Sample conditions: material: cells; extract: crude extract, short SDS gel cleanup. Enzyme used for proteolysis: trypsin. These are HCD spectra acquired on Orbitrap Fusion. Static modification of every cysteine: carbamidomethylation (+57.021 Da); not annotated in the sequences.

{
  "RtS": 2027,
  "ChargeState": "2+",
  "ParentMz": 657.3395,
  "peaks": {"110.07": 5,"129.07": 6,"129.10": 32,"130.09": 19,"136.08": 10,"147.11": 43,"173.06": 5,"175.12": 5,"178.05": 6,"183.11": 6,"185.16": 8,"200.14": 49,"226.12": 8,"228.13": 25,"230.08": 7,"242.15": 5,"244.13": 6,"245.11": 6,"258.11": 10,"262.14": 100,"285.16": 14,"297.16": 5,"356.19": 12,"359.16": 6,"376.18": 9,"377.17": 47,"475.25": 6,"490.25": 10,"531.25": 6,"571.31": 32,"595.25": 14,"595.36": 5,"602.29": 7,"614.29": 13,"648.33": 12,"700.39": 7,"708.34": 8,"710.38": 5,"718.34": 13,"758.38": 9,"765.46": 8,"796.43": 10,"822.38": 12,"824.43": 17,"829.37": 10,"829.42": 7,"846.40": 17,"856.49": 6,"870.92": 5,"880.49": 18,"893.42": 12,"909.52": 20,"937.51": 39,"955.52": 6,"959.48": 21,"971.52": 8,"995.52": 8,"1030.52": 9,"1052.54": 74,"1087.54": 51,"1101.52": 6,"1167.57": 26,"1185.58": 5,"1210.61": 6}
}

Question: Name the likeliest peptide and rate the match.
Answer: GDGLDRPILN[Deamidated]DK
Assignment confidence: very strong

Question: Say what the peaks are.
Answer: y1-H2O (129.10), y1-NH3 (130.09), y1 (147.11), b2 (173.06), b3 (230.08), y2-H2O (244.13), y2-NH3 (245.11), y2 (262.14), y3-H2O (359.16), y3 (377.17), y4 (490.25), y10(2+) (571.31), b6 (614.29), parent-H2O(2+) (648.33), y6 (700.39), a8 (796.43), b8 (824.43), y7 (856.49), a9 (909.52), b9 (937.51), y8 (971.52), b10 (1052.54), b11 (1167.57)

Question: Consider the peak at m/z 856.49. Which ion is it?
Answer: m/z: 856.49 | Ion: y7 | Description: the last 7 residues (RPILNDK), charge 1+

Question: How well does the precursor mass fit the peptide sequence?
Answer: By calculation the m/z is 657.3384, which means an error of +1.6 ppm.

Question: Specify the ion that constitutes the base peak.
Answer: For m/z 262.14, the assignment is y2: the last 2 residues (DK), charge 1+.